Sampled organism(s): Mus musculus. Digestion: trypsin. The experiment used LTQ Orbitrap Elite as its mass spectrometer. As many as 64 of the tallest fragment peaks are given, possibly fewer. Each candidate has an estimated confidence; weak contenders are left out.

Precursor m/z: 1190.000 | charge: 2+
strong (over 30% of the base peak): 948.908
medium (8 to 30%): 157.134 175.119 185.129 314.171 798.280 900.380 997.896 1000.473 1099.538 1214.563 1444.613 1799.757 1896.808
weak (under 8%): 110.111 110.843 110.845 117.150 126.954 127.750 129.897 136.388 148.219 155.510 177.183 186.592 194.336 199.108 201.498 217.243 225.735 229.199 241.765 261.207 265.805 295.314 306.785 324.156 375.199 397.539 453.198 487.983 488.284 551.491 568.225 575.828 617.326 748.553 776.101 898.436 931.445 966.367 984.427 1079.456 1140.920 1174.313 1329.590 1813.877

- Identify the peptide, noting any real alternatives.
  {"ALEAPPEEDDDVS[Phospho]ANEELAER": "99%"}

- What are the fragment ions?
  157.134 = a2, 175.119 = y1, 185.129 = b2, 314.171 = b3, 324.156 = int. PPE, 375.199 = y3, 453.198 = int. PPEE, 488.284 = y4, 568.225 = int. PPEED, 617.326 = y5, 900.380 = y16-98^2+, 931.445 = y8, 948.908 = y17-98^2+, 984.427 = y18-98^2+, 997.896 = y17^2+, 1000.473 = y9-98, 1099.538 = y10-98, 1214.563 = y11-98, 1329.590 = y12-98, 1444.613 = y13-98, 1799.757 = y16-98, 1896.808 = y17-98

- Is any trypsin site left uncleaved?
  The peptide contains none.

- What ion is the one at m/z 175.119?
  The peak at m/z 175.119 is the ion y1, which here means the last residue (R), charge 1+.

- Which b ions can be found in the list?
  b2 and b3.

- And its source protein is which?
  U2 small nuclear ribonucleoprotein auxiliary factor 35 kDa subunit-related protein 2-like (Zrsr2-ps1, Q64707), residues 38 to 58; number of other genes with the same peptide: 1.